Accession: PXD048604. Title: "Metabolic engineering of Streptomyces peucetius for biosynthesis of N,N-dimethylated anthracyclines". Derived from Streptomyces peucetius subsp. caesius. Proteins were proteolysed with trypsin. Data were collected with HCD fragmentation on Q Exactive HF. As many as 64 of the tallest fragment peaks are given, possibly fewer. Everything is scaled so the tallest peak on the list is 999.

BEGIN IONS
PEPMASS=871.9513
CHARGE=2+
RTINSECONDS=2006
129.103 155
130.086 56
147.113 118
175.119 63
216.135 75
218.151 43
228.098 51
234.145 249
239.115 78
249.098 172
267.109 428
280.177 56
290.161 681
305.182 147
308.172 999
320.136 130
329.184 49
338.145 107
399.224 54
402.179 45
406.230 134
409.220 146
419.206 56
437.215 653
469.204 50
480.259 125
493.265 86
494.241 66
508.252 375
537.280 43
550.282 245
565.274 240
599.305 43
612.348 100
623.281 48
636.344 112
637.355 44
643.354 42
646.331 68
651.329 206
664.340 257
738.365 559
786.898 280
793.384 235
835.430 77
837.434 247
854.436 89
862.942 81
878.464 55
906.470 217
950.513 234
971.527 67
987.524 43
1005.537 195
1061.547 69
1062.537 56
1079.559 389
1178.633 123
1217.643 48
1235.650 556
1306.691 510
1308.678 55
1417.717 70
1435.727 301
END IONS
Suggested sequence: GLHEAGVELVSTGSTASK - 99%
PTMs: none
Elemental formula: C73H123N21O28
Matched intensity: 91%
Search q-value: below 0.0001
Peak labels: 147.11 -> y1 | 234.15 -> y2 | 305.18 -> y3 | 406.23 -> y4 | 493.27 -> y5 | 550.28 -> y6 | 651.33 -> y7 | 738.37 -> y8 | 837.43 -> y9 | 950.51 -> y10 | 1079.56 -> y11 | 1178.63 -> y12 | 1235.65 -> y13 | 1306.69 -> y14 | 1435.73 -> y15 | 786.90 -> y16^2 | 308.17 -> b3 | 437.22 -> b4 | 508.25 -> b5 | 565.27 -> b6 | 664.34 -> b7 | 793.38 -> b8 | 906.47 -> b9 | 1005.54 -> b10 | 129.10 -> y1-H2O | 130.09 -> y1-NH3 | 216.14 -> y2-H2O | 1061.55 -> y11-H2O | 1062.54 -> y11-NH3 | 1217.64 -> y13-H2O | 1417.72 -> y15-H2O | 290.16 -> b3-H2O | 419.21 -> b4-H2O | 646.33 -> b7-H2O | 987.52 -> b10-H2O | 280.18 -> a3 | 409.22 -> a4 | 480.26 -> a5 | 537.28 -> a6 | 636.34 -> a7 | 862.94 -> prec-H2O^2 | 239.12 -> HE-CO internal | 249.10 -> HE-H2O internal | 267.11 -> HE internal | 320.14 -> HEA-H2O internal | 338.15 -> HEA internal | 399.22 -> GVEL internal